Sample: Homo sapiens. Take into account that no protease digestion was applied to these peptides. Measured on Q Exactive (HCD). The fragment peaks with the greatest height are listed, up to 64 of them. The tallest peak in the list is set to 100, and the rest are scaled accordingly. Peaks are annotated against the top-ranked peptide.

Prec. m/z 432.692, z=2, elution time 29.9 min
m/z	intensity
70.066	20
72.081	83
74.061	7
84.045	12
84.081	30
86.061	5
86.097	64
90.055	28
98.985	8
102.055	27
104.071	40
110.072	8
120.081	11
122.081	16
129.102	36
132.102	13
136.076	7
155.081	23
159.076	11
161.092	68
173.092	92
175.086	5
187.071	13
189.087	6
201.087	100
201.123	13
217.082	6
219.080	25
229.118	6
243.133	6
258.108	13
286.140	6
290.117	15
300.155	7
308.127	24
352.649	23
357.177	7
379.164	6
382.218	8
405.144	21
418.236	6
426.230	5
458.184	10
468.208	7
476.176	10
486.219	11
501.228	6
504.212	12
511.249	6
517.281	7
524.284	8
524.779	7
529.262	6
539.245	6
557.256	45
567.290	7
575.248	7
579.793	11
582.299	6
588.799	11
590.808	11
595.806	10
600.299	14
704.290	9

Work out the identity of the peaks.
90.055 y1 +A
161.092 y2 +A
308.127 y3 +M[Oxidation]
379.164 y4 +A
201.087 b2 +AE
300.155 b3 +V
486.219 b5 +DA
557.256 b6 +A
704.290 b7 +M[Oxidation]
290.117 y3-H2O
501.228 y6-CH4SO
600.299 y7-CH4SO
468.208 b5-H2O
539.245 b6-H2O
173.092 a2
529.262 a6
159.076 internal DA-CO
187.071 internal DA
201.123 internal EV-CO
219.080 internal AM[Oxidation]
229.118 internal EV
258.108 internal DAA
286.140 internal VDA
357.177 internal VDAA
405.144 internal DAAM[Oxidation]
72.081 imm. V
84.045 imm. E-H2O
102.055 imm. E

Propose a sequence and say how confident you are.
AEVDAAM[Oxidation]AA
ID confidence: 0.99

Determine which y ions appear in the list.
y1, y2, y3 and y4.